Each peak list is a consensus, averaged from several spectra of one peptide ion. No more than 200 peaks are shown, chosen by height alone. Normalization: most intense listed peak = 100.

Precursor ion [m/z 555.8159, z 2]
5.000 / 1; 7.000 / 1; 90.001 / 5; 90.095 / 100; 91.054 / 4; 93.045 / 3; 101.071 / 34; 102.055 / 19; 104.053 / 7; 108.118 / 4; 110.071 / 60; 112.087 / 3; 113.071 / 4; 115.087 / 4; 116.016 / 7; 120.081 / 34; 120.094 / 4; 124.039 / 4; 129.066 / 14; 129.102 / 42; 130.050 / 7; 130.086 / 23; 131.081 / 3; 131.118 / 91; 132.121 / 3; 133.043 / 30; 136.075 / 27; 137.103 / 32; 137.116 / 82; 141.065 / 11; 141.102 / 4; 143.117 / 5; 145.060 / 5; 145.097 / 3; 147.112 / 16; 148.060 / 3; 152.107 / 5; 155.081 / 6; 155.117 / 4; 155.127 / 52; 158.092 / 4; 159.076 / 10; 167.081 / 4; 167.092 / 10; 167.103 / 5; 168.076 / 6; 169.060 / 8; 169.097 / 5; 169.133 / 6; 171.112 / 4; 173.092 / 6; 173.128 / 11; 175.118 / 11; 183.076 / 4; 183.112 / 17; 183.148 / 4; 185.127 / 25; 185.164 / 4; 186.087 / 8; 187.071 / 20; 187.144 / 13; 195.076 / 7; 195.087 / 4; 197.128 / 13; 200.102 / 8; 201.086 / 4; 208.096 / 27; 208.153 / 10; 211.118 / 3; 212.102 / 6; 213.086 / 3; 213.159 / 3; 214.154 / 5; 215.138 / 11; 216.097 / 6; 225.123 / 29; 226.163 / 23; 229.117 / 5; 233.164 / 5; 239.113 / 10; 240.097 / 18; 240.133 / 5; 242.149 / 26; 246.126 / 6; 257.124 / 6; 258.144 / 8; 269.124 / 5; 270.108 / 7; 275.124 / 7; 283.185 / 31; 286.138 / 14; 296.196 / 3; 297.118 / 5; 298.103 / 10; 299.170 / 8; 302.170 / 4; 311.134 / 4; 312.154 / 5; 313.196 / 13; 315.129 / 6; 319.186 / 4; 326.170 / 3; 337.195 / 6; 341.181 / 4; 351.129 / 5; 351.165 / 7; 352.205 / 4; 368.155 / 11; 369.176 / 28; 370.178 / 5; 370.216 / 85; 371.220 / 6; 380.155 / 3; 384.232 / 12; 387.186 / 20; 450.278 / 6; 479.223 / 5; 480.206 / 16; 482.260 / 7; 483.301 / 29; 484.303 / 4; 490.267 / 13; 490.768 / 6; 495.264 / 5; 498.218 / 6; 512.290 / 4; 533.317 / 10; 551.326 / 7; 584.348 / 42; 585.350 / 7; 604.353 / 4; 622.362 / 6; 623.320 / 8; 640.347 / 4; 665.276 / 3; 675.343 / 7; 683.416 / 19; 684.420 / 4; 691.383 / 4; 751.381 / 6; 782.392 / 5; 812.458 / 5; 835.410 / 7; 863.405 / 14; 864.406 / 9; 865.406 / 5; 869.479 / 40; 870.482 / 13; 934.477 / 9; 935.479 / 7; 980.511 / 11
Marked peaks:
y_4 370.216
y_1-H2O 137.116
y_1 155.127
y_6 584.348
y_9 869.479
imm. Q 101.071
y_3 283.185
y_5 483.301
b_2-NH3 225.123
b_2 242.149
y_2 226.163
internal GEVT 387.186
imm. E 102.055
y_7 683.416
internal GEV 286.138
y_10-H2O++ 490.267
y_9 M+1 870.482
y_10-NH3 980.511
y_2-H2O 208.153
internal ISG 258.144
b_3 299.170
y_6 M+1 585.350
internal QGE 315.129
y_4 M+1 371.220
y_10-H2O++ M+1 490.768
internal SGA 216.097
internal ISG-H2O 240.133
internal QGE-H2O 297.118
a_2 214.154
y_8 812.458
y_4-H2O 352.205
y_7 M+1 684.420
y_5 M+1 484.303
internal TIS 302.170
Best candidate: LQGEVTISGAK[Label:13C(6)15N(2)]
ID confidence: confident
Modified residues: a heavy SILAC label on K11 | Monoisotopic mass: 1109.6172 Da | Intensity explained: 36% | Species: Escherichia coli | Order not shown by the fragments: L1-Q2

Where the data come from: The biological material was derived from Escherichia coli. How were the ions fragmented? By HCD.